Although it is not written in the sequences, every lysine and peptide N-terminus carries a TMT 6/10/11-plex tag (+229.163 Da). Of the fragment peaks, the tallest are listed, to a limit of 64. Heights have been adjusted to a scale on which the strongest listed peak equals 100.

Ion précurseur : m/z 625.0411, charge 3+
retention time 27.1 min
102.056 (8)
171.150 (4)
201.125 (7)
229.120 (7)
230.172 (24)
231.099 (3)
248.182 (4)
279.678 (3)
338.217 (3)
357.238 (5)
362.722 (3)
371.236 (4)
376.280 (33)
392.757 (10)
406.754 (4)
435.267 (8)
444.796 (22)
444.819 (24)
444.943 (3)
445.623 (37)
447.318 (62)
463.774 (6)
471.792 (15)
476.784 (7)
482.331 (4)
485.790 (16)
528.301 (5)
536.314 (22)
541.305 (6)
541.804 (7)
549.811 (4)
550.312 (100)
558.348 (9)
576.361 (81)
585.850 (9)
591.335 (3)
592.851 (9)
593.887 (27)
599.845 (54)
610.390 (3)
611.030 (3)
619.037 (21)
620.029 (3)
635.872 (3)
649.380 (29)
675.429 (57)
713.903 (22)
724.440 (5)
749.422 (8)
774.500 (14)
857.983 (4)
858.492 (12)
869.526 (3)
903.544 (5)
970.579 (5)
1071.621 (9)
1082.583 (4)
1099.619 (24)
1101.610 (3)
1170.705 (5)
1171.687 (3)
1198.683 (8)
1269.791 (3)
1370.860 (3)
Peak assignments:
imm(E): 102.056
EV-CO internal: 201.125
EV internal: 229.120
whole tag: 230.172
TE internal: 231.099
y3-H2O++: 279.678
y4++: 338.217
b4-NH3++: 362.722
b4++: 371.236
y1: 376.280
b5++: 406.754
b6++: 435.267
y2: 447.318
b7-H2O++: 476.784
b2-NH3: 482.331
b7++: 485.790
b8-H2O++: 541.305
b8-NH3++: 541.804
b8++: 550.312
y3-H2O: 558.348
y3: 576.361
b9-NH3++: 591.335
b9++: 599.845
b3-NH3: 610.390
prec-H2O+++: 619.037
b10++: 649.380
y4: 675.429
b11++: 713.903
b4-NH3: 724.440
b12++: 749.422
y5: 774.500
b6: 869.526
y6: 903.544
b7: 970.579
a8: 1071.621
b8-NH3: 1082.583
b8: 1099.619
b9: 1198.683
Candidate sequences:
#1 RIQNAGTEVVEAK: 99%
Mods: only the fixed ones
Elemental formula: C75[13C]8H143N21[15N]2O25
Theoretical neutral mass: 1872.0835 Da
Explained intensity: 73%
Backbone bonds with an ion: 9 of 12
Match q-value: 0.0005

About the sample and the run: Protein digestion was performed with trypsin. Fragment ions were generated by HCD.